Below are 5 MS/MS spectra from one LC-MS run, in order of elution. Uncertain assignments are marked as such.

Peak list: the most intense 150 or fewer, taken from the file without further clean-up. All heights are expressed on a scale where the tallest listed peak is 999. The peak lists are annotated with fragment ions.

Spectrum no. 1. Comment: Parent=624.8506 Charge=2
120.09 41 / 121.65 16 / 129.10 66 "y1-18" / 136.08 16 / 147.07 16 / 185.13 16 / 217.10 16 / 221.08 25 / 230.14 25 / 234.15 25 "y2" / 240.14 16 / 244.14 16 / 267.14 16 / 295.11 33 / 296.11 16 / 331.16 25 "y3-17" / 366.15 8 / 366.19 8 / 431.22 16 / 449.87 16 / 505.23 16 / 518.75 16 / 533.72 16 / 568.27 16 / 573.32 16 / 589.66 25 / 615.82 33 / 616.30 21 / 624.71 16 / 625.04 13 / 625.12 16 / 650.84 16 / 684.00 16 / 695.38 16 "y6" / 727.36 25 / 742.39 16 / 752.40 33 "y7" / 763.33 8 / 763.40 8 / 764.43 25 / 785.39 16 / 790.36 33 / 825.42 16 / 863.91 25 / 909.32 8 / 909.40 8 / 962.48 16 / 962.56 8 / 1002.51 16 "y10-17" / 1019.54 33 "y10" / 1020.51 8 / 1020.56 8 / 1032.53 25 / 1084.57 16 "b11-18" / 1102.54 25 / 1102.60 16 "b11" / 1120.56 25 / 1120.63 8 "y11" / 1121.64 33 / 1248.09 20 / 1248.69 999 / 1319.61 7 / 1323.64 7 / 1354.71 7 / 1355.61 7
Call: KTGPLGSFINSK [0.90]
Bond coverage: 6 of 11
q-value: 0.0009
Residues the ladder does not order: G3-L5, S7-N10

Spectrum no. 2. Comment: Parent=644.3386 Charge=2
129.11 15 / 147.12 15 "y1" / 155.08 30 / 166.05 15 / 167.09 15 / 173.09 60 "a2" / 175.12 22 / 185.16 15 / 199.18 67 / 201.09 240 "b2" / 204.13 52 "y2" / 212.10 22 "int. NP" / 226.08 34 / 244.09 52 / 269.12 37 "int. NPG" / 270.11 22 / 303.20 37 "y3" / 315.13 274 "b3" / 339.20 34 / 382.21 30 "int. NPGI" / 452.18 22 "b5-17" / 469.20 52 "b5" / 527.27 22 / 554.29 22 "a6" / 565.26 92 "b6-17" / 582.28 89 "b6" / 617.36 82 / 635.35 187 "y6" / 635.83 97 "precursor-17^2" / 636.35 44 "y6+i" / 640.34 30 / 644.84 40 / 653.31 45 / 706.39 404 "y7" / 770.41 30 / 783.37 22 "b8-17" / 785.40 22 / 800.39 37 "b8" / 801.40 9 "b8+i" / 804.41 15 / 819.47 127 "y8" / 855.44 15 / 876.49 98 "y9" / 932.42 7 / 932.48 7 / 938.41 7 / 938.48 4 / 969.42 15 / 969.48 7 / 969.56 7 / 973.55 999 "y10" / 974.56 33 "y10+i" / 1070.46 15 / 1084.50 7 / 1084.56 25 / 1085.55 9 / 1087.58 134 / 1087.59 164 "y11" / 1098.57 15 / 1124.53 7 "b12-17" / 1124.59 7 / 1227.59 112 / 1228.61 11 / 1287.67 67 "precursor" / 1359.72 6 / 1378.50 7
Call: AENPGIAFGQVGK [0.99]
Bond coverage: 10 of 12
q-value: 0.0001
Residues the ladder does not order: A1-E2, G9-Q10

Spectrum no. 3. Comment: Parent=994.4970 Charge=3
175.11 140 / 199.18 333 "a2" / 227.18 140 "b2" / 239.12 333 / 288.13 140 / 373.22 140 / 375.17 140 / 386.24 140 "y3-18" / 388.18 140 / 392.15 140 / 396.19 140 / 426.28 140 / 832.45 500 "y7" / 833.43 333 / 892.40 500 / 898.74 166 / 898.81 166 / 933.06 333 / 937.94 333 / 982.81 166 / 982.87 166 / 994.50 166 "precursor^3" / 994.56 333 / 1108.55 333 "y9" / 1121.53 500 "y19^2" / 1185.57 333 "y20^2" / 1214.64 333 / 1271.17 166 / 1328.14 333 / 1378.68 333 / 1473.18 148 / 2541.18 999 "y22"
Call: IITLGNQTEEVSPNTFEEFGKENKEK [0.60]

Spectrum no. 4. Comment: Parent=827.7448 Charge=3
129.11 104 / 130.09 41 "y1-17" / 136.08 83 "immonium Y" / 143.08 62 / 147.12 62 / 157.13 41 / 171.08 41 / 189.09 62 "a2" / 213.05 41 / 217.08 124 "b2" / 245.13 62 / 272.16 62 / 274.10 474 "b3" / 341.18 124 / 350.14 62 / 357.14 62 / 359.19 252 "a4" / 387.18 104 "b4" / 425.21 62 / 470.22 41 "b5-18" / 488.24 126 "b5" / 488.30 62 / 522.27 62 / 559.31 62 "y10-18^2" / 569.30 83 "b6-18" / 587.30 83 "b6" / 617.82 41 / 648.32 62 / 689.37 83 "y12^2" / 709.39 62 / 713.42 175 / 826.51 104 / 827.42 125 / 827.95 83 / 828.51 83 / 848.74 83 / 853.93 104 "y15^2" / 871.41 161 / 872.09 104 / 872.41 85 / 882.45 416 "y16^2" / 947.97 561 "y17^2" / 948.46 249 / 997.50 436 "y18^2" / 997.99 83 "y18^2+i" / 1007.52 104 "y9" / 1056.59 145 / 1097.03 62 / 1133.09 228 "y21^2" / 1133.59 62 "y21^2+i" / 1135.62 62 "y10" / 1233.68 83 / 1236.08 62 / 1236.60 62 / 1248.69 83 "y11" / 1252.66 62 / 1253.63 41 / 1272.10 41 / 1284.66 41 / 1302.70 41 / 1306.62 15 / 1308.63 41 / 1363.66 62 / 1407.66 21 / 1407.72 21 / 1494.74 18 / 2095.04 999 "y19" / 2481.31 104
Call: TDGITVMGDDVEIKNEIYVNGAK [0.99]
Bond coverage: 11 of 22
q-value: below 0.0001
Residues the ladder does not order: T1-D2, D9-V11, N15-K23

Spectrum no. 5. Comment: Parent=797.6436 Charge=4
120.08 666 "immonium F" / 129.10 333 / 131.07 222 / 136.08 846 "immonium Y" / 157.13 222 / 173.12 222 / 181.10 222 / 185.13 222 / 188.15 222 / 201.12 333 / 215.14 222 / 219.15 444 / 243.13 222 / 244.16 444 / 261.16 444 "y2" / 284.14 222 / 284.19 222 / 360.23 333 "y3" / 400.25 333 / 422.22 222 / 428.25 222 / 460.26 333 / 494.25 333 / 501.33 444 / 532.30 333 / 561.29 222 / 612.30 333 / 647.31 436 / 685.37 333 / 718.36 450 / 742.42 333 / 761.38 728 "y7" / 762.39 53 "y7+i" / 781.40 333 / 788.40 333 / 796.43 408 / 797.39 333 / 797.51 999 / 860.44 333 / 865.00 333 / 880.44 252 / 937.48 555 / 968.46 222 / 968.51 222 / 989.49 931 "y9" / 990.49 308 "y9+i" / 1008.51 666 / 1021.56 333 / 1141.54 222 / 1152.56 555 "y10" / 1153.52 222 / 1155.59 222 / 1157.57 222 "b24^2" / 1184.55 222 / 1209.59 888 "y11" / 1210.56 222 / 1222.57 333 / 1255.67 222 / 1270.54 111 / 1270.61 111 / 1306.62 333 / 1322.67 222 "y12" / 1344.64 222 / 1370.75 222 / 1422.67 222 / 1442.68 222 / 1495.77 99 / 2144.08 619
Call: GPIATADLAVAHDGFTAGAELGYDINDATVNK [0.90]
Bond coverage: 8 of 31
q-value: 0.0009
Residues the ladder does not order: G1-E20, N26-T29, N31-K32

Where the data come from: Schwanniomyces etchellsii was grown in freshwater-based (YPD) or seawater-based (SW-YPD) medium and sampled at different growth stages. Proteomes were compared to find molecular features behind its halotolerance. Sample conditions: organism: Schwanniomyces etchellsii; strain: CECT 11406; material: yeast cells. Cleavage enzyme: trypsin. Tandem mass spectra were obtained on TripleTOF 6600+.